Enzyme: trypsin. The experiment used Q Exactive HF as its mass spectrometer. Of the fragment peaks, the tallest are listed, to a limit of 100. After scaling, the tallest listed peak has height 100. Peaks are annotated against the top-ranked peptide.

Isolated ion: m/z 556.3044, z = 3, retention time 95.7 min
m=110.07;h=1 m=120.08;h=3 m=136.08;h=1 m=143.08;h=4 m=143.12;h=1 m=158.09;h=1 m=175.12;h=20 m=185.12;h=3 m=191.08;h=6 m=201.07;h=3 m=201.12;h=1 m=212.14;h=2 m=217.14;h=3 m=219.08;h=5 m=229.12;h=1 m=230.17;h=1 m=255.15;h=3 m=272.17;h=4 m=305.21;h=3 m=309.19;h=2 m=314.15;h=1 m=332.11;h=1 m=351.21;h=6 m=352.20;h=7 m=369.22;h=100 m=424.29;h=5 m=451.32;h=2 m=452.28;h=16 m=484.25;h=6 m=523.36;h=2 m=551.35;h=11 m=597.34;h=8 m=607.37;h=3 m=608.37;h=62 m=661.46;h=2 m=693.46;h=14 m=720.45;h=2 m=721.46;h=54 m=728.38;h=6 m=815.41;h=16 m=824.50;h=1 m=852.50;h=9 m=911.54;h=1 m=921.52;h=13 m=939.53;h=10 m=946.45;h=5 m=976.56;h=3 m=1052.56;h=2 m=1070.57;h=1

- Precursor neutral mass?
  (m/z − 1.00728) × 3 = 1665.891 Da.

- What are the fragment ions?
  [(120.08, "imm. F"), (158.09, "y1-NH3"), (175.12, "y1"), (185.12, "y3++"), (191.08, "internal MS-CO"), (201.07, "internal MS-H2O"), (201.12, "internal ID-CO"), (219.08, "internal MS"), (229.12, "internal ID"), (255.15, "y2-NH3"), (272.17, "y2"), (305.21, "whole tag"), (351.21, "y3-H2O"), (352.20, "y3-NH3"), (369.22, "y3"), (424.29, "a1"), (452.28, "b1"), (484.25, "y4"), (523.36, "a2"), (551.35, "b2"), (597.34, "y5"), (608.37, "b3"), (693.46, "a4"), (721.46, "b4"), (728.38, "y6"), (815.41, "y7"), (824.50, "a5"), (852.50, "b5"), (911.54, "a6"), (921.52, "b6-H2O"), (939.53, "b6"), (946.45, "y8"), (1052.56, "b7-H2O"), (1070.57, "b7")]

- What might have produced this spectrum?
  [TMTpro]-FVGLMSMIDPPR
Certainty: 99%